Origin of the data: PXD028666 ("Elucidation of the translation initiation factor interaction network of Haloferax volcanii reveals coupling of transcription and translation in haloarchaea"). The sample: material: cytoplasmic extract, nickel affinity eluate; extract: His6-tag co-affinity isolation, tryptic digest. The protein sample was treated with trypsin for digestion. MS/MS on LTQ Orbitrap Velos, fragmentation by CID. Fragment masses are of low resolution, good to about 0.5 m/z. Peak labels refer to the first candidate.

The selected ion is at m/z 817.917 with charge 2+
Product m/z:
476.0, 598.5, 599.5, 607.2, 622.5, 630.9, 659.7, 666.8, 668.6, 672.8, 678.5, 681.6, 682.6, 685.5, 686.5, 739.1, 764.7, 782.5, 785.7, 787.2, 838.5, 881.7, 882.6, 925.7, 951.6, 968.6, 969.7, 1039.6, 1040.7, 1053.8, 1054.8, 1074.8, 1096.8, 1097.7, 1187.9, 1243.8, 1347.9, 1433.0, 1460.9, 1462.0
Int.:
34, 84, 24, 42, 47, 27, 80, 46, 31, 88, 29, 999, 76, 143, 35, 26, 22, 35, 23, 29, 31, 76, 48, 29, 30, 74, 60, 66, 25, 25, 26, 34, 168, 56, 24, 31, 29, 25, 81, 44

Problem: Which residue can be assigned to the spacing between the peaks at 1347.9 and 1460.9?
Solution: The step is 113.0; leucine or isoleucine (L/I) has residue mass 113.1 and matches it.

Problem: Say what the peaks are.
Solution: 598.5 is y5+, 685.5 is y6+, 630.9 is y12++, 681.6 is y13++, 739.1 is y14++, 782.5 is y15++, 1347.9 is b14+, 1460.9 is b15+, 668.6 is y6-NH3+, 881.7 is y8-NH3+, 968.6 is y9-NH3+, 1039.6 is y10-NH3+, 1096.8 is y11-NH3+, 1243.8 is y12-NH3+, 672.8 is y13-H2O++ or y13-NH3++, 599.5 is y5+ isotope, 686.5 is y6+ isotope, 882.6 is y8-NH3+ isotope, 1040.7 is y10-NH3+ isotope, 1097.7 is y11-NH3+ isotope, 1462.0 is b15+ isotope

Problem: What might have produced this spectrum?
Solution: ASDTFGASGRSPNVLR (confidence 0.99)

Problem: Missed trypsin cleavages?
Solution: Total missed: 1 (after R10).